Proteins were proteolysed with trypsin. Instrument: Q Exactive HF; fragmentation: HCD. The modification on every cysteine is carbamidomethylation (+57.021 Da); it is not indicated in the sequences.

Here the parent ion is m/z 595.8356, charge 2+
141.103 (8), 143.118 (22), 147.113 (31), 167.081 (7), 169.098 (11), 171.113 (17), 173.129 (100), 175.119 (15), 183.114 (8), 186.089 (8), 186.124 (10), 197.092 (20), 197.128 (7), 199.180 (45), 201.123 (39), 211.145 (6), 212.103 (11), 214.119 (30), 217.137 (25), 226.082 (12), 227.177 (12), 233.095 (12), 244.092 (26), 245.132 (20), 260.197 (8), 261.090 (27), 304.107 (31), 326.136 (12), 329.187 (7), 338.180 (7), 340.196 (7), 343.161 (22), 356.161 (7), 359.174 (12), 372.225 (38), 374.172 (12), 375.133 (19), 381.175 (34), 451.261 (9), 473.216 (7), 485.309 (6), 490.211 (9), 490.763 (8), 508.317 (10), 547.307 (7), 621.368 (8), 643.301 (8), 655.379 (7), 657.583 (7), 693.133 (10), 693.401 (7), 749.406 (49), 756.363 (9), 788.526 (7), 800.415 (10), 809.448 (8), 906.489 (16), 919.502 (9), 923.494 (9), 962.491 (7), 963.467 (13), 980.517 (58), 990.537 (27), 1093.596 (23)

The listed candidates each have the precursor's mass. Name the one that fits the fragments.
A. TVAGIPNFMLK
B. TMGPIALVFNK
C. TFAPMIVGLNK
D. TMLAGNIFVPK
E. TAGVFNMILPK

A
Tally of matched b and y ions: 8 for A, 2 for B, 1 for C, 2 for D and 2 for E.

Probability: 99%
Marked peaks: y1 at 147.11, y2 at 260.20, y6 at 749.41, y8 at 919.50, y9 at 990.54, b2 at 201.12, b4 at 329.19, b8 at 800.42, b2-H2O at 183.11, a2 at 173.13, internal PNF at 359.17, internal PNFM at 490.21